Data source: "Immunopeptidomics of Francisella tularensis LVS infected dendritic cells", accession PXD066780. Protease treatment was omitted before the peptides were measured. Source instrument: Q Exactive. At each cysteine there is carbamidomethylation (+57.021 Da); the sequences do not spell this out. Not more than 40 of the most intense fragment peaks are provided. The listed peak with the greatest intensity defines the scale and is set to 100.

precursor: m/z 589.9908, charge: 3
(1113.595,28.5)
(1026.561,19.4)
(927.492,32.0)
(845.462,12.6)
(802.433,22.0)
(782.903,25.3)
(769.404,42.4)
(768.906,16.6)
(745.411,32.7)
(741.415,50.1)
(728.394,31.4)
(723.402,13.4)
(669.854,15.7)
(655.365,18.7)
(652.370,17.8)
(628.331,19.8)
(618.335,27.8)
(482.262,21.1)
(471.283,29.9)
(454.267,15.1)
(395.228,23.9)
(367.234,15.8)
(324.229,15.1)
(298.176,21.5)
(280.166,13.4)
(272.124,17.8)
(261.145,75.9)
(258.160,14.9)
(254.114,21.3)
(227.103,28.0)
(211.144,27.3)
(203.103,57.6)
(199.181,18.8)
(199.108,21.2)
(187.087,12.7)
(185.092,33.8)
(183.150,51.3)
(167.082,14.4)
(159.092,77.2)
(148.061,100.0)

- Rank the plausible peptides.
    APKETTIWVSPSPILE (prob. 99%)

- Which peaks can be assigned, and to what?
  148.061 -> y(1); 261.145 -> y(2); 471.283 -> y(4); 655.365 -> y(6); 628.331 -> b(6); 741.415 -> b(7); 927.492 -> b(8); 1026.561 -> b(9); 1113.595 -> b(10); 280.166 -> b(3)-NH3; 723.402 -> b(7)-H2O; 745.411 -> b(14)-H2O^2; 167.082 -> SP-H2O internal; 183.150 -> PI-CO internal; 185.092 -> SP internal; 203.103 -> TT internal; 211.144 -> PI internal; 254.114 -> SPS-H2O internal; 272.124 -> SPS internal; 298.176 -> SPI internal; 324.229 -> PIL internal; 395.228 -> PSPI internal; 159.092 -> imm W